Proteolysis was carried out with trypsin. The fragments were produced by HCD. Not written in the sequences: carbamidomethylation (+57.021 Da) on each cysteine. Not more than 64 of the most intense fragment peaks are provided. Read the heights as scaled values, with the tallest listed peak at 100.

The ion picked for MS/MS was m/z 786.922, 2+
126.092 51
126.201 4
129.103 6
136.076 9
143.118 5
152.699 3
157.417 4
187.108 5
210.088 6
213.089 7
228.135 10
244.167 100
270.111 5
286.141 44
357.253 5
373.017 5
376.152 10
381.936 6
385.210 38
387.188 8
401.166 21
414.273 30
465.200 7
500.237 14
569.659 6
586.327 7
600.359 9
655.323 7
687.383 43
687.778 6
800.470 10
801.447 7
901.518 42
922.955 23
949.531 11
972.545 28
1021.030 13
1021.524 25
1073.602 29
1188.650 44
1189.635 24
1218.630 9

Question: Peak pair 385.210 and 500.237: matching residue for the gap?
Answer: The match is aspartate (D): gap 115.027, residue mass 115.027.

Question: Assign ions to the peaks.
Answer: 244.167 [y2+]; 357.253 [y3+]; 414.273 [y4+]; 600.359 [y5+]; 687.383 [y6+]; 800.470 [y7+]; 901.518 [y8+]; 1073.602 [y10+]; 385.210 [b3+]; 500.237 [b4+]; 387.188 [b7++]; 129.103 [y1-H2O+]

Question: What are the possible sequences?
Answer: (+42.01)-VDKDTATLSWGLPK
ID confidence: confident

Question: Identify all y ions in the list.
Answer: y2, y3, y4, y5, y6, y7, y8 and y10.

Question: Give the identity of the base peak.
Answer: Peak at m/z 244.167, assigned y2+: the last 2 residues (PK), charge 1+.

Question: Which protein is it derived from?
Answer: Neural cell adhesion molecule L1-like protein (CHL1, O00533), residues 927 to 940.